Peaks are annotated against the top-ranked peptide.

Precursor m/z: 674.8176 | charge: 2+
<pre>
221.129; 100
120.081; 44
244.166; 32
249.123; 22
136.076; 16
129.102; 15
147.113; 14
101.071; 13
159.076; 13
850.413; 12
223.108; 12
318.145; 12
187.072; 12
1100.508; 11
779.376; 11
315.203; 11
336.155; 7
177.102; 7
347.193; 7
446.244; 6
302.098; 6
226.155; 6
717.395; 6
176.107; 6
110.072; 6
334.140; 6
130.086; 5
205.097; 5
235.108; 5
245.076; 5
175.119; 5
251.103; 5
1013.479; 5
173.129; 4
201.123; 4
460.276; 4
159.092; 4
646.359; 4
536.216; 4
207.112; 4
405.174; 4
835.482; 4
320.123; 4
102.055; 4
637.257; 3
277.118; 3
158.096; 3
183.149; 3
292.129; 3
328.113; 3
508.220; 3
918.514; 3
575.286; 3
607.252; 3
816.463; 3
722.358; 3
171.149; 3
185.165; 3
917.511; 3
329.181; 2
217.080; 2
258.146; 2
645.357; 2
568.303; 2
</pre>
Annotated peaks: y1+ at 147.113, y2+ at 244.166, y3+ at 315.203, y4+ at 446.244, y5+ at 575.286, y6+ at 722.358, y7+ at 779.376, y8+ at 850.413, y9+ at 1013.479, y10+ at 1100.508, b2+ at 249.123, b3+ at 336.155, y1-H2O+ at 129.102, y1-NH3+ at 130.086, y2-H2O+ at 226.155, b3-H2O+ at 318.145, a2+ at 221.129, GF-CO internal at 177.102, GF internal at 205.097, FS-CO internal at 207.112, SY-CO internal at 223.108, FS internal at 235.108, SY internal at 251.103, FE internal at 277.118, YAG internal at 292.129, GFE internal at 334.140, AGFE internal at 405.174, imm E at 102.055, imm F at 120.081, imm Y at 136.076
First choice: TFSYAGFEMAPK
Reliability: almost certain
Could also be: none in contention
PTMs: none | Chemical formula: C63H89N13O18S | Theoretical neutral mass: 1347.6169 Da | Precursor mass error: +2.8 ppm | Share of listed intensity explained: 72% | Cleavages seen: 10 of 11 | From protein: T-complex protein 1 subunit eta (CCT7, Q9VHL2) | Residues: 218-229 | Protein's organism: Drosophila melanogaster

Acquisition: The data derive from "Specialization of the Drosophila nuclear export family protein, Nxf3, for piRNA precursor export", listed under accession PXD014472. Source species: Drosophila melanogaster. The study asks how piRNA precursors from dual-strand clusters in Drosophila ovaries are exported from the nucleus, and identifies Bootlegger and Nxf3 as required factors. Nxf3 was immunoprecipitated from wild-type ovaries and its co-purifying proteins were identified by mass spectrometry. Sample details: strain: w1118; material: ovary; genotype: wild type (control); time: 3-5 days old; treatment: Nxf3 immunoprecipitation; extract: anti-Nxf3 immunoprecipitate, on-bead trypsin digest. The digest was prepared with trypsin. Instrument and fragmentation method: Q Exactive HF, HCD.